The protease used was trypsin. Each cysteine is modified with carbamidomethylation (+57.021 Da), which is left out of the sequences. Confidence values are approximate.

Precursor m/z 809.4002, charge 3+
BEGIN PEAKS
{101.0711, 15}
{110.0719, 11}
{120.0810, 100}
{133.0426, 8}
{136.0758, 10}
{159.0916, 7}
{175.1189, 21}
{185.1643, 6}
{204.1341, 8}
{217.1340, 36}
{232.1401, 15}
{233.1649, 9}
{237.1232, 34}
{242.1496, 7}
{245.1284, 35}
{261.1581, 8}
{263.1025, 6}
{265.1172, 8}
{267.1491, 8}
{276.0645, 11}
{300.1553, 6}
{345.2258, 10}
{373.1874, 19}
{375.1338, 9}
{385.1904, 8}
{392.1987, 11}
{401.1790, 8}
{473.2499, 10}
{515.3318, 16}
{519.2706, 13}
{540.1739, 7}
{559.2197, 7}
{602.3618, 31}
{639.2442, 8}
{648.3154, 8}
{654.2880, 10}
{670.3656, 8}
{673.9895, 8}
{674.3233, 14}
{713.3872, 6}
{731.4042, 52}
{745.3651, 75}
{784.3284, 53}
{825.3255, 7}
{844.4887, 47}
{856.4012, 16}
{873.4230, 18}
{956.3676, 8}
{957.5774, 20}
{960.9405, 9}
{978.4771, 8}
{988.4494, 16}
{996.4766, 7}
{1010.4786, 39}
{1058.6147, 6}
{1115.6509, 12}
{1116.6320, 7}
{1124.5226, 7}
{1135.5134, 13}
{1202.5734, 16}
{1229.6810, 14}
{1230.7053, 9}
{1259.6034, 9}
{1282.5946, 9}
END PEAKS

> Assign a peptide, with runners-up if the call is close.
TYCDVWMIQNGTLIESGIIGR, probability 0.99

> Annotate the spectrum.
101.0711 = immonium Q, 133.0426 = immonium C(cam), 136.0758 = immonium Y, 159.0916 = immonium W, 175.1189 = y_1, 232.1401 = y_2, 237.1232 = a_2, 265.1172 = b_2, 345.2258 = y_3, 373.1874 = internal MIQ, 375.1338 = internal CDV, 401.1790 = internal DVW, 515.3318 = y_5, 540.1739 = b_4, 602.3618 = y_6, 639.2442 = b_5, 670.3656 = y_13-H2O^2+, 713.3872 = y_7-H2O, 731.4042 = y_7, 825.3255 = b_6, 844.4887 = y_8, 956.3676 = b_7, 957.5774 = y_9, 1058.6147 = y_10, 1115.6509 = y_11, 1229.6810 = y_12
Apparently also in the isolation window: LFVTHGGMNSVM[Oxidation]EAVHHGVPMVGIPFFFDQPENMVR (5+), giving 261.1581 = b_2, 519.2706 = y_4, 648.3154 = y_5, 745.3651 = y_6, 873.4230 = y_7, 988.4494 = y_8, 1135.5134 = y_9, 1282.5946 = y_10